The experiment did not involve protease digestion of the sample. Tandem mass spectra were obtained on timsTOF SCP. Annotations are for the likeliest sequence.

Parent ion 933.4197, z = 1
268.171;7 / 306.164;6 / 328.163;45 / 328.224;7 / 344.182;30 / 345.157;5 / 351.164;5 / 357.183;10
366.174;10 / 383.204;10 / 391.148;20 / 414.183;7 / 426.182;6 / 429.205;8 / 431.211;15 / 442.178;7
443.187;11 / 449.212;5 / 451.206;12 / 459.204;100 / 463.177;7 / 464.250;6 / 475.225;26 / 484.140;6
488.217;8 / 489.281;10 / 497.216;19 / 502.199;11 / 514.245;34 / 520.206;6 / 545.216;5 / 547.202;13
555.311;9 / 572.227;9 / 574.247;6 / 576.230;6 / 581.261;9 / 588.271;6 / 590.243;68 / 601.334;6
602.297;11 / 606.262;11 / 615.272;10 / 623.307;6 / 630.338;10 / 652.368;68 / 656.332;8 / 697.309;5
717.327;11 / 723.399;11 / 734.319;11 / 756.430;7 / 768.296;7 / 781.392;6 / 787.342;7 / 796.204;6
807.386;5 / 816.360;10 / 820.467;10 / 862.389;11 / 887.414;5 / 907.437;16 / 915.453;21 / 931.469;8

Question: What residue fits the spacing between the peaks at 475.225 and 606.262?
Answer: The residue mass of methionine (M) is 131.040, which matches the gap of 131.037.

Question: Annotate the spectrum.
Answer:
  459.20 b4
  590.24 b5
  328.16 b3
  344.18 y3
  475.23 y4
  391.15 int(QMM)
  431.21 a4
  862.39 y7
  734.32 y6
  606.26 y5
  816.36 b7
  572.23 b5-H2O
  442.18 b4-NH3

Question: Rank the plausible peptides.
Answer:
  AQQMMPEV, high, 99%

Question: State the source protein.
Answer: V-type proton ATPase subunit E 1 (ATP6V1E1, P36543), residues 204 to 211.

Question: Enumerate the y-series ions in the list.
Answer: y3, y4, y5, y6 and y7.